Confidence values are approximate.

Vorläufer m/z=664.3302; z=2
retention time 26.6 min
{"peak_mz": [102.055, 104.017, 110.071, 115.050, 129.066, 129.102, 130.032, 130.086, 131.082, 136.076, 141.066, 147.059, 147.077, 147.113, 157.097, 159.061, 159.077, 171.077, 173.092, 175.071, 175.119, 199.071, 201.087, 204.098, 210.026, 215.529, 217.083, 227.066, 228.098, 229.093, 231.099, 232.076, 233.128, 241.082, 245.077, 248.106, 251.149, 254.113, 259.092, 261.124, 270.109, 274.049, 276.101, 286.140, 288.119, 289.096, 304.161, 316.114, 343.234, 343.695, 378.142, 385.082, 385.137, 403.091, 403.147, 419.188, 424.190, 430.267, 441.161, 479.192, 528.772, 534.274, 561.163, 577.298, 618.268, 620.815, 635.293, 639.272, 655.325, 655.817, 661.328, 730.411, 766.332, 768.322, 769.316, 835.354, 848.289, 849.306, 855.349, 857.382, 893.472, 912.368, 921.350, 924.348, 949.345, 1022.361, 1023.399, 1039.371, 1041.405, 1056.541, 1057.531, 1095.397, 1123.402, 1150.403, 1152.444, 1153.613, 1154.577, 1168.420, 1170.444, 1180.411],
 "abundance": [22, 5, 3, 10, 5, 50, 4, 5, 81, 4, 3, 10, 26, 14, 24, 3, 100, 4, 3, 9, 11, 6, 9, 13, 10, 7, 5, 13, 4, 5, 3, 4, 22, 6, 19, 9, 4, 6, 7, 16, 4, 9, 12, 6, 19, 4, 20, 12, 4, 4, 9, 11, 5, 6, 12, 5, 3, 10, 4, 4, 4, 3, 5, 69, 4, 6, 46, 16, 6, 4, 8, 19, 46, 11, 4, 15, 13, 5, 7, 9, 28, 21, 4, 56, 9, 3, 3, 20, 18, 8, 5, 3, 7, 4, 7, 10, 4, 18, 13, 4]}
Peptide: SSPYYGKDSPVK
Confidence in the match: high, 99%
Modifications: none
Formula: C60H90N14O20
Error: +0.2 ppm
Bonds covered: 8 of 11
Protein: Similar to Solute carrier family 25 (Mitochondrial carrier citrate transporter), member 1 (Esi_0166_0030, D7FMB0)
Position in protein: 192-203
Organism: Ectocarpus siliculosus
Fragment matches: 577.30 [y10 2+]; 129.10 [y1-H2O]; 893.47 [y8]; 147.08 [a2]; 730.41 [y7]; 147.11 [y1]; 430.27 [y4]; 175.07 [b2]; 1056.54 [y9]; 620.82 [y11 2+]; 254.11 [b3-H2O]; 655.33 [parent-H2O 2+]; 130.09 [y1-NH3]; 136.08 [immonium Y]; 528.77 [y9 2+]; 343.23 [y3]; 655.82 [parent-NH3 2+]; 424.19 [int(PYY)]
Likely also present: GVEEGSEGYDER (2+, m/z 663.77): 157.10 [b2]; 175.12 [y1]; 286.14 [b3]; 304.16 [y2]; 419.19 [y3]; 639.27 [y5]; 855.35 [y7]; 912.37 [y8]

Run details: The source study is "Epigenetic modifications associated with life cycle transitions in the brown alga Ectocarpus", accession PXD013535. Taxon: Ectocarpus siliculosus. Proteins were digested with trypsin. Run on Q Exactive HF-X, fragmented with HCD.